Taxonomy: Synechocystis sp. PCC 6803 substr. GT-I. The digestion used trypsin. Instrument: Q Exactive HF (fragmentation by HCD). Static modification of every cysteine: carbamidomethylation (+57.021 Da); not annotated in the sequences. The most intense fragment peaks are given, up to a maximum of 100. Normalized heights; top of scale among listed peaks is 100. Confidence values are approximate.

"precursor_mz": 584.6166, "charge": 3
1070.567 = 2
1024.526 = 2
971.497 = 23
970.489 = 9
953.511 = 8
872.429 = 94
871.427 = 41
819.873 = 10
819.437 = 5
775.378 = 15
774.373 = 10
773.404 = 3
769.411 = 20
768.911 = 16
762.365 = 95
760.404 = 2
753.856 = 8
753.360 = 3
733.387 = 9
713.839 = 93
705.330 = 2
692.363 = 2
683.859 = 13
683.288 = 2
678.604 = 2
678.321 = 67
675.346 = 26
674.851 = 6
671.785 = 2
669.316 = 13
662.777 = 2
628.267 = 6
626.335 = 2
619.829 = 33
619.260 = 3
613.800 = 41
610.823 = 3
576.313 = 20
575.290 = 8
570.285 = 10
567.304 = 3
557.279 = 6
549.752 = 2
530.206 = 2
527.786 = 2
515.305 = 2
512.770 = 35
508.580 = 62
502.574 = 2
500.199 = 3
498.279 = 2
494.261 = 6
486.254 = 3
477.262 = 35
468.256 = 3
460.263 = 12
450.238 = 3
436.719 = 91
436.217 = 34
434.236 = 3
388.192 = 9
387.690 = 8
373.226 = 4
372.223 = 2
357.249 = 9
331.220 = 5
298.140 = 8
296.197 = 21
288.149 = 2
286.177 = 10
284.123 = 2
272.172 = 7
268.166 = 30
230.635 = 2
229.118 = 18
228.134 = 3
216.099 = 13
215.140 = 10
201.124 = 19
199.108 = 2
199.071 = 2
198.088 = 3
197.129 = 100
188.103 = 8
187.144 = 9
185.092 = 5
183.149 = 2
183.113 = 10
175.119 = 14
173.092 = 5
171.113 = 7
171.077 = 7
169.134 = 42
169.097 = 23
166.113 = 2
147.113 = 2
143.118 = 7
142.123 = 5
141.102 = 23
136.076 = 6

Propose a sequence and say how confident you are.
* IDPAESDAYFQSRPR, confident, 99%

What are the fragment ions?
Imm-Y 136.076, y1 175.119, a2 201.124, b2 229.118, y2 272.172, int(DPA) 284.123, int(PAE) 298.140, y4-NH3 498.279, int(PAESD) 500.199, y13 3+ 508.580, y8 2+ 512.770, y4 515.305, y9 2+ 570.285, y10 2+ 613.800, y5-NH3 626.335, y11-H2O 2+ 669.316, y11 2+ 678.321, y12-NH3 2+ 705.330, y12 2+ 713.839, y13-H2O 2+ 753.360, y13-NH3 2+ 753.856, y13 2+ 762.365, y6-NH3 773.404, y14 2+ 819.873, y8 1024.526